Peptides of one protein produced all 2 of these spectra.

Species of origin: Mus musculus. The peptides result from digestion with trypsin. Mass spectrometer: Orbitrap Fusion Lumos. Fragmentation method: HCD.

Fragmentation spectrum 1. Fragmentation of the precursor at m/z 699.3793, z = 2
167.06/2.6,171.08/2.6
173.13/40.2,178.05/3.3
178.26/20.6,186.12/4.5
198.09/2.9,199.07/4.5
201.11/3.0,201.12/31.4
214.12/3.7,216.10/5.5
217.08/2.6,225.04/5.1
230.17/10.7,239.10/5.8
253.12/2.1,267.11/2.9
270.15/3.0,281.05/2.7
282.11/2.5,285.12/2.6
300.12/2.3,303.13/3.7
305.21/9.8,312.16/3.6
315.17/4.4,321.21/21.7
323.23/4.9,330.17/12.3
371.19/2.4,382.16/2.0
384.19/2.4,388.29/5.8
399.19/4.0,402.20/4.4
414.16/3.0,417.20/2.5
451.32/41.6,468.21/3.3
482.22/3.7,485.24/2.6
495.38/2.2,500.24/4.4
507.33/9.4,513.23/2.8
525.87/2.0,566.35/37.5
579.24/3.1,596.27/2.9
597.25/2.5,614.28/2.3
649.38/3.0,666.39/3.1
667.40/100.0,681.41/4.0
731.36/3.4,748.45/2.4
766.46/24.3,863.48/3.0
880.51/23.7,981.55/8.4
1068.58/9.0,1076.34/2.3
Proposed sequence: SLESTNVTDK[TMTpro]
Confidence: secure
Labelled peaks:
173.13 a2
186.12 int(NV-CO)
198.09 int(TN-H2O)
199.07 int(ES-H2O)
201.12 b2
214.12 int(NV)
216.10 int(TN)
217.08 int(ES)
285.12 int(STN-H2O)
303.13 int(STN)
305.21 cleaved tag
312.16 b3-H2O
315.17 int(TNV)
330.17 b3
399.19 b4-H2O
402.20 int(STNV)
417.20 b4
451.32 y1
500.24 b5-H2O
566.35 y2
614.28 b6-H2O
649.38 y3-H2O
667.40 y3
731.36 b7
748.45 y4-H2O
766.46 y4
863.48 y5-NH3
880.51 y5
981.55 y6
1068.58 y7

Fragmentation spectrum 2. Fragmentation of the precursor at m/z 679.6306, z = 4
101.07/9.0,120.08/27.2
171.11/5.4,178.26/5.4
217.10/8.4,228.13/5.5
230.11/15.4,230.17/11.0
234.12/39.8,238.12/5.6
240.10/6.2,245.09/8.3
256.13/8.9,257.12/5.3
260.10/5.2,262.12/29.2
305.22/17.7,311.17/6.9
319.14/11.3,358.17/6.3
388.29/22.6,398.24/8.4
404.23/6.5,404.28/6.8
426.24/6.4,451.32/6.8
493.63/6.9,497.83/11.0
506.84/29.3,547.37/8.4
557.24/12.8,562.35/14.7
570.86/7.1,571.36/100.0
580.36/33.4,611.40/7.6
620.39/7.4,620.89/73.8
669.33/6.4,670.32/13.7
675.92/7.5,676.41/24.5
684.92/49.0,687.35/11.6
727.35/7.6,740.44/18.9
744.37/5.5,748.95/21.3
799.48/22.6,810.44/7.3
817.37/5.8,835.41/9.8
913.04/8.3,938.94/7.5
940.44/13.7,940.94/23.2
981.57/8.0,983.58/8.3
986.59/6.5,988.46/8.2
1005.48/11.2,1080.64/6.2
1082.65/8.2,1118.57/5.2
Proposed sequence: NFGPTGIGFGGLTQQVEK[TMTpro]K[TMTpro]E
Confidence: secure
Labelled peaks:
101.07 Q immonium
120.08 F immonium
171.11 int(GI)
228.13 int(QV)
230.11 int(TQ)
234.12 a2
238.12 int(GPT-H2O)
245.09 b2-NH3
256.13 int(GPT)
257.12 int(QQ)
262.12 b2
305.22 cleaved tag
319.14 b3
358.17 int(TQQ)
426.24 int(PTGIG)
497.83 y3-H2O++
506.84 y3++
557.24 b6-NH3
562.35 y2-H2O
571.36 y4++
580.36 y2
620.89 y5++
669.33 b7-H2O
670.32 b7-NH3
675.92 y6-H2O++
676.41 y6-NH3++
684.92 y6++
687.35 b7
727.35 b8-NH3
740.44 y7-NH3++
744.37 b8
748.95 y7++
799.48 y8++
913.04 y11++
988.46 b11-NH3
1005.48 b11
1118.57 b12

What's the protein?
Cysteine and glycine-rich protein 3 (Csrp3, P50462).

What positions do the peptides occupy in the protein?
SLESTNVTDK (153-162), NFGPTGIGFGGLTQQVEKKE (175-194).

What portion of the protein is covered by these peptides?
Together they cover 30 out of 194 residues (15%).